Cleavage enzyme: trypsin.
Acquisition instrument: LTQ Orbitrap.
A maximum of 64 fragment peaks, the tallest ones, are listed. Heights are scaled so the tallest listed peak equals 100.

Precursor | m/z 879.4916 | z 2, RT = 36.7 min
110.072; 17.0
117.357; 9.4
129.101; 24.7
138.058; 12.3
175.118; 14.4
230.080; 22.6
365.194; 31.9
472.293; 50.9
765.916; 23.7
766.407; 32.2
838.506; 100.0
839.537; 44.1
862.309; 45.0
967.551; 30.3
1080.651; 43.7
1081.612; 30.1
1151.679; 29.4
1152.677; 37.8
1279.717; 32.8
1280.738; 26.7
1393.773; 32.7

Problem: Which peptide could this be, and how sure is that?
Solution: VQHNQALEPIGVPVTR
Conf.: very high

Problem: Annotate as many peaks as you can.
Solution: Imm-H 110.072, y1 175.118, b3 365.194, y4 472.293, y14^2+ 765.916, y8 838.506, y9 967.551, y10 1080.651, y11 1151.679, y11 iso1 1152.677, y12 1279.717, y13 1393.773

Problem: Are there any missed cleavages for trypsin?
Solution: None.

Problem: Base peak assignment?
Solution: The ion y8 gives the peak at m/z 838.506; it corresponds to the last 8 residues (PIGVPVTR), charge 1+.